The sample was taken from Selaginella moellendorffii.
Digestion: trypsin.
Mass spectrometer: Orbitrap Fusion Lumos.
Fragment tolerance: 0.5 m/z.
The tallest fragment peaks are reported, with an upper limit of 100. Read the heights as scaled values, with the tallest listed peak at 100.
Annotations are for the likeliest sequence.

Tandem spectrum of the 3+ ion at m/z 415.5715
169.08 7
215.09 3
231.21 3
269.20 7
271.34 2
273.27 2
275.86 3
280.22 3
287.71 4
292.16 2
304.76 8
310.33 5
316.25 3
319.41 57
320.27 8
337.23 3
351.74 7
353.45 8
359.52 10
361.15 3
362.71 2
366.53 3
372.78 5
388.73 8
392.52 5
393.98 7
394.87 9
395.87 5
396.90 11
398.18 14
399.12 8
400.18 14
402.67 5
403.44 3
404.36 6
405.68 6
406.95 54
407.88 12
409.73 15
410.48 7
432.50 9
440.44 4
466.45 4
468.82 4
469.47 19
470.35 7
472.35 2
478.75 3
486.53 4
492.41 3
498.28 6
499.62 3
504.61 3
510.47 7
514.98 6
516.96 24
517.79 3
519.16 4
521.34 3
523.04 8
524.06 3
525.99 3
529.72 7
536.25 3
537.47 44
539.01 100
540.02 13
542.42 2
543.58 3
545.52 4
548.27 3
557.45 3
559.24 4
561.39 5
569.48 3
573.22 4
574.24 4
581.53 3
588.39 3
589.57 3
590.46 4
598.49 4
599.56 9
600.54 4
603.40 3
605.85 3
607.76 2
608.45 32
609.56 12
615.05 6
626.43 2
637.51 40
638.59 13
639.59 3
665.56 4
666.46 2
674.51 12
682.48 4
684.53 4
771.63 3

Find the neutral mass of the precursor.
1243.693 Da; that is (m/z − 1.00728) times 3.

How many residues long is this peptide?
13 amino acid residues.

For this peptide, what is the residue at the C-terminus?
K, lysine.

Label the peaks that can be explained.
319.41 (y6++), 337.23 (b4), 388.73 (b9++), 409.73 (precursor-H2O+++), 466.45 (b5), 469.47 (y4), 470.35 (y4 iso1), 537.47 (b6), 539.01 (y11++), 608.45 (b7), 609.56 (b7 iso1), 637.51 (y6), 638.59 (y6 iso1)

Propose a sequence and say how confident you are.
PAPAEAAPAPKPK
Estimated probability: 0.99